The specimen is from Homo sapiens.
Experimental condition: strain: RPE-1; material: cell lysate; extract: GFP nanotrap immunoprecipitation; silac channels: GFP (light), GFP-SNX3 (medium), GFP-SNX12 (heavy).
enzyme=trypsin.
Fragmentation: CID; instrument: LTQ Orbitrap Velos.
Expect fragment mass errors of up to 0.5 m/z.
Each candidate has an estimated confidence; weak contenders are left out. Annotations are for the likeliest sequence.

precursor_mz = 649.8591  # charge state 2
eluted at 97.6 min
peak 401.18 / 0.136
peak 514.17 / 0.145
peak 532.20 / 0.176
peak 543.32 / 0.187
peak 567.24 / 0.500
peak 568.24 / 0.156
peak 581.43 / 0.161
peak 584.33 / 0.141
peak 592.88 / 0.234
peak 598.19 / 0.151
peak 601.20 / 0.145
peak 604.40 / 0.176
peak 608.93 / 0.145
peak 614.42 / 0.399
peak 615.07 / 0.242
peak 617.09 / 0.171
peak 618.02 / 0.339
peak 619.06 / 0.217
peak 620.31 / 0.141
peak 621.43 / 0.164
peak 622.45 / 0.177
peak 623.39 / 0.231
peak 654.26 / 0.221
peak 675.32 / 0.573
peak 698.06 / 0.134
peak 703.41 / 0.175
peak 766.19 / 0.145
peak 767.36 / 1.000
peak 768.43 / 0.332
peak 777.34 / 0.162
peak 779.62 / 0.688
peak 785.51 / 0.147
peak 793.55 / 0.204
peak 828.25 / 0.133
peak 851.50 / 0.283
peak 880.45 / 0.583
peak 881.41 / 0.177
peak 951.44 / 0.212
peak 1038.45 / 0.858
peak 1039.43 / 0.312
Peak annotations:
401.18  b4-H2O+
514.17  b5-H2O+
532.20  b5+
567.24  y5+
568.24  y5+ isotope
654.26  y6+
767.36  y7+
768.43  y7+ isotope
880.45  y8+
881.41  y8+ isotope
951.44  y9+
1038.45  y10+
1039.43  y10+ isotope
Potential peptides:
* LM[+15.9949]SALLSGLTDR[+6.0201]	secure, 99%
Calculated mass: 1297.7007 Da | Precursor mass error: +2.3 ppm | Intensity explained: 44% | Backbone bonds with an ion: 6 of 11 | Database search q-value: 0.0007 | Protein match: Proteasome adapter and scaffold protein ECM29 (ECPAS, Q5VYK3) | Precursor neutral mass: 1297.704 Da | Order not shown by the fragments: L1-M2, G8-R12